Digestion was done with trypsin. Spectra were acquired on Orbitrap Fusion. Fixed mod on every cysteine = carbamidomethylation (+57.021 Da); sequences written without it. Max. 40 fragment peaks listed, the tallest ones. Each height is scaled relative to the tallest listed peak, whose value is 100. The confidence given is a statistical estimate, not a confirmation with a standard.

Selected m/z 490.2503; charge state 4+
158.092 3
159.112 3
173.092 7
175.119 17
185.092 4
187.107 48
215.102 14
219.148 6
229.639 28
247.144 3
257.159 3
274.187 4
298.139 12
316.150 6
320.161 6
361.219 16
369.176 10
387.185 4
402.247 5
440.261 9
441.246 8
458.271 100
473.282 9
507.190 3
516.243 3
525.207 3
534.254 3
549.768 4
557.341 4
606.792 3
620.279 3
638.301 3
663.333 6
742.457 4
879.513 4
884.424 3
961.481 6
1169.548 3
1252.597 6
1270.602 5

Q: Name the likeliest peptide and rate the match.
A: DVTAFVLGGHGDTMVPSVR, 99%

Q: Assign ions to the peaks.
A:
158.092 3 y1-NH3
159.112 3 none
173.092 7 int TA
175.119 17 y1
185.092 4 int PS
187.107 48 a2
215.102 14 b2
219.148 6 int FV-CO
229.639 28 y4^2+
247.144 3 int FV
257.159 3 y2-NH3
274.187 4 y2
298.139 12 b3-H2O
316.150 6 b3
320.161 6 int TAF
361.219 16 y3
369.176 10 b4-H2O
387.185 4 b4
402.247 5 none
440.261 9 y4-H2O
441.246 8 y4-NH3
458.271 100 y4
473.282 9 none
507.190 3 none
516.243 3 b5-H2O
525.207 3 none
534.254 3 b5
549.768 4 y10^2+
557.341 4 y5
606.792 3 y12^2+
620.279 3 none
638.301 3 none
663.333 6 y13^2+
742.457 4 none
879.513 4 none
884.424 3 none
961.481 6 y9
1169.548 3 b12
1252.597 6 b13-H2O
1270.602 5 b13

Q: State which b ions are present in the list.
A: b2, b3, b4, b5, b12 and b13.

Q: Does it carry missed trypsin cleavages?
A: Missed sites: 0.